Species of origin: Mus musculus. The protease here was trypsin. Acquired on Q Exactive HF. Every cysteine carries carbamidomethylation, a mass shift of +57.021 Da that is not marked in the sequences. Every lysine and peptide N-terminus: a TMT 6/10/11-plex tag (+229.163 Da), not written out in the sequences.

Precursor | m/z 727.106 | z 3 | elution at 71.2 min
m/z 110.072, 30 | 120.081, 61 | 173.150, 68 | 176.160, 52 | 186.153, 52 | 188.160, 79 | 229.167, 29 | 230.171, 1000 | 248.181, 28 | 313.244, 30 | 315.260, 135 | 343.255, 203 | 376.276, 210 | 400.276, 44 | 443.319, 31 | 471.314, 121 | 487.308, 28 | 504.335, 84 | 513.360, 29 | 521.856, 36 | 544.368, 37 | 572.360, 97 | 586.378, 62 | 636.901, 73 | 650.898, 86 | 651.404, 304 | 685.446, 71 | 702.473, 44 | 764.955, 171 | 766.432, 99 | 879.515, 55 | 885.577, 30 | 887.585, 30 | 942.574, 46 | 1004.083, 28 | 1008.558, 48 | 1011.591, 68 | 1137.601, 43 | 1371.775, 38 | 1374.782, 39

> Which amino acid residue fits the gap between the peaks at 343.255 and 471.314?
Subtraction gives 128.059, which matches the residue mass of glutamine (Q) (128.059).

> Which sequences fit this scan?
LQTLKEELDFQK, probability 0.99

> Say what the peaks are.
120.081 is immonium F, 230.171 is tag ion, 315.260 is a1, 343.255 is b1, 376.276 is y1, 443.319 is a2, 471.314 is b2, 487.308 is y2-NH3, 504.335 is y2, 521.856 is b5²⁺, 544.368 is a3, 572.360 is b3, 586.378 is b6²⁺, 650.898 is b7²⁺, 651.404 is y3, 685.446 is b4, 764.955 is b9²⁺, 766.432 is y4, 879.515 is y5, 1008.558 is y6, 1137.601 is y7

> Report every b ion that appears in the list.
b1, b2, b3, b4, b5, b6, b7 and b9.

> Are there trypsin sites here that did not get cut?
1 altogether: after K5.